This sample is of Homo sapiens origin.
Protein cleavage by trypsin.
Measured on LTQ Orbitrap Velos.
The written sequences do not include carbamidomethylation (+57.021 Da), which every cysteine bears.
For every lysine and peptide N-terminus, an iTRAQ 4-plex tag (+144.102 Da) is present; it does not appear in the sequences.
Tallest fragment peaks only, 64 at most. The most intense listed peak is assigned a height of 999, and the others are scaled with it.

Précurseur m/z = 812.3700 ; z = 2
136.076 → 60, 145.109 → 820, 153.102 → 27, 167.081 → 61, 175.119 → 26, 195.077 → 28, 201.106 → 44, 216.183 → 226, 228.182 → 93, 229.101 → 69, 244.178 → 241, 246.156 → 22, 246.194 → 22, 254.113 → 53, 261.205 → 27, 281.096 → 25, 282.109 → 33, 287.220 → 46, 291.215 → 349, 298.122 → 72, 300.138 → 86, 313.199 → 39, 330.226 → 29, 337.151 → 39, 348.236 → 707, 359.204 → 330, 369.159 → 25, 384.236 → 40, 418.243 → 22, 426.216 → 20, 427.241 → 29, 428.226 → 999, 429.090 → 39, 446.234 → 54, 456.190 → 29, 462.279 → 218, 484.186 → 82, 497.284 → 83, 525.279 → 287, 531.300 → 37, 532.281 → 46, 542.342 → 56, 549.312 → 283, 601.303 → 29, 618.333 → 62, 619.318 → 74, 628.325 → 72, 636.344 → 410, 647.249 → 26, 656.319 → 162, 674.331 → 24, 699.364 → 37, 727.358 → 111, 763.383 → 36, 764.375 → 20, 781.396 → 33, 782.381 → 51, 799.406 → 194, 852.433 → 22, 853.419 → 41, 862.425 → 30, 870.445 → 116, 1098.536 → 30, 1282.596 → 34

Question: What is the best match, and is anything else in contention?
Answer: VDS[Phospho]PMAYSSNGK
Confidence in the match: 99%

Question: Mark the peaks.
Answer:
  136.076 imm(Y)
  145.109 whole tag
  201.106 PM-28 internal
  216.183 a_1
  229.101 PM internal
  244.178 b_1
  291.215 y_1
  300.138 PMA internal
  330.226 y_2-18
  348.236 y_2
  359.204 b_2
  428.226 b_3-98
  462.279 y_3
  525.279 b_4-98
  531.300 y_4-18
  532.281 y_4-17
  549.312 y_4
  618.333 y_5-18
  619.318 y_5-17
  636.344 y_5
  656.319 b_5-98
  727.358 b_6-98
  763.383 prec-98(2+)
  781.396 y_6-18
  782.381 y_6-17
  799.406 y_6
  852.433 y_7-18
  853.419 y_7-17
  870.445 y_7
  1098.536 y_9
  1282.596 y_11-98